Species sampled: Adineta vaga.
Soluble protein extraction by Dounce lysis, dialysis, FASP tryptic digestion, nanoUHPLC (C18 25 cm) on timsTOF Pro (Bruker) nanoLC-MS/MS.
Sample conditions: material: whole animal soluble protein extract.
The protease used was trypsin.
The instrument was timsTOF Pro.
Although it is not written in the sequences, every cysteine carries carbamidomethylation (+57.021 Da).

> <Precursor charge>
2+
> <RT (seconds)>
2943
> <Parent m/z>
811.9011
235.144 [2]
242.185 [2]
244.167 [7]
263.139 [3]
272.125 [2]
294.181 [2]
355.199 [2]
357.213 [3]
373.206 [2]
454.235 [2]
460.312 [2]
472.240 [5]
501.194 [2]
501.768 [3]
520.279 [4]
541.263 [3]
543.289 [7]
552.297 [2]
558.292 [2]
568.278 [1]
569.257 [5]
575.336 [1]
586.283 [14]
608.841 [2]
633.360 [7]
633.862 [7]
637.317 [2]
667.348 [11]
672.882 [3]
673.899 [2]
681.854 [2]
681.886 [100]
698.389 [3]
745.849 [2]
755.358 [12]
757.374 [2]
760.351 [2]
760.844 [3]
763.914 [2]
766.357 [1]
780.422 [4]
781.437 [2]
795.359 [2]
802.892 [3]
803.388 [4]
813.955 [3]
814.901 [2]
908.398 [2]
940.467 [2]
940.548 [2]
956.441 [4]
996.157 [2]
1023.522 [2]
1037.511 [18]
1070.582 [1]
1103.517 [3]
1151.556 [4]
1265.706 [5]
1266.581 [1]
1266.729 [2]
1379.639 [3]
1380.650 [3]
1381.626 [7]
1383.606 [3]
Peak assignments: 244.167 [y2], 373.206 [y3], 520.279 [y4], 667.348 [y5], 780.422 [y6], 940.467 [y7], 1037.511 [y8], 1151.556 [y9], 1266.581 [y10], 1381.626 [y11], 755.358 [y12^2], 242.185 [b2], 357.213 [b3], 472.240 [b4], 586.283 [b5], 956.441 [b8], 1103.517 [b9], 1379.639 [b11], 355.199 [y3-H2O], 454.235 [b4-H2O], 568.278 [b5-H2O], 569.257 [b5-NH3], 558.292 [a5], 802.892 [precursor-H2O^2], 803.388 [precursor-NH3^2], 1380.650 [b11 isotope]
Best hit: IKDDNPCIFFEPK
Assignment confidence: 99%
Elemental formula: C74H111N17O22S
Calculated mass: 1621.7810 Da
Precursor error: +4.1 ppm
Intensity explained: 39%
Bonds covered: 11 of 12
Measured neutral mass: 1621.788 Da
Peptide ends: one end was not made by the enzyme